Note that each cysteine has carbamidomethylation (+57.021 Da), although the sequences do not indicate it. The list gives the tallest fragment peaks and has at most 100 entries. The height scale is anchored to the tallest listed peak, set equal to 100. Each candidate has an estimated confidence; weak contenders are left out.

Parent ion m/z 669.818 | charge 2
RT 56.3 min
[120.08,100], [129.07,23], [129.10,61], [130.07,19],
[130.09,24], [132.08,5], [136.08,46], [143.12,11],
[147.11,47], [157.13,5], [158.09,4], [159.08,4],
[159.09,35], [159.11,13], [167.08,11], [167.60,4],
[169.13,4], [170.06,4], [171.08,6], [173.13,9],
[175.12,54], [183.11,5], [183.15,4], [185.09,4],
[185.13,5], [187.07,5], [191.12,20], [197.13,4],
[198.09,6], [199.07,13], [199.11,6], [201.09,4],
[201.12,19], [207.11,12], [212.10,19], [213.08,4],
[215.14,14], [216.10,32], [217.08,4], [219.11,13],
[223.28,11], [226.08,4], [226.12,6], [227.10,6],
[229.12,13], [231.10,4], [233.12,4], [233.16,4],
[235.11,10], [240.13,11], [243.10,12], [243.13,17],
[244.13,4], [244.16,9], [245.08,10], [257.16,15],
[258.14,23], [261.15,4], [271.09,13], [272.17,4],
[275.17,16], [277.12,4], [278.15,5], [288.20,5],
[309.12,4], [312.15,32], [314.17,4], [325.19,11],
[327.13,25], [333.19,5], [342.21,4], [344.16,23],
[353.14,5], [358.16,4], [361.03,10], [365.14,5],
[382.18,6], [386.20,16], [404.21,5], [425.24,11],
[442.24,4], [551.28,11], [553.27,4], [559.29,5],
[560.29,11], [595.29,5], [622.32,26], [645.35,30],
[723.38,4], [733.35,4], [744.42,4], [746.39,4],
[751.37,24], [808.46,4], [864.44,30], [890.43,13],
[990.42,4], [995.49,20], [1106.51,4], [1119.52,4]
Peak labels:
m/z 147.11: y1
m/z 275.17: y2
m/z 404.21: y3
m/z 551.28: y4
m/z 622.32: y5
m/z 751.37: y6
m/z 864.44: y7
m/z 995.49: y8
m/z 216.10: b2
m/z 344.16: b3
m/z 129.10: y1-H2O
m/z 130.09: y1-NH3
m/z 257.16: y2-H2O
m/z 258.14: y2-NH3
m/z 386.20: y3-H2O
m/z 733.35: y6-H2O
m/z 1106.51: y9-NH3
m/z 553.27: y9-H2O²⁺
m/z 198.09: b2-H2O
m/z 199.07: b2-NH3
m/z 327.13: b3-NH3
m/z 314.17: int(LEA)
m/z 120.08: Imm-F
ID: TNQMLEAFEQK (prob. 0.99)
Modified residues: none | Formula: C57H91N15O20S | Explained intensity: 41% | Cleavages seen: 9 of 10 | Protein's organism: Mus musculus | Neutral mass: 1337.621 Da

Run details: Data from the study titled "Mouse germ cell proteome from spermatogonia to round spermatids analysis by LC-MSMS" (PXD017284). The sample under study is from Mus musculus. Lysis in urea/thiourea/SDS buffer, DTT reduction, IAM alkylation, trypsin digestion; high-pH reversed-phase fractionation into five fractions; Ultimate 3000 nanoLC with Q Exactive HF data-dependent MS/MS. Experimental condition: material: male germ cells; time: round spermatids; fraction: fraction 1. Proteins were cut into peptides with trypsin. Mass spectrometer Q Exactive HF, fragmentation HCD.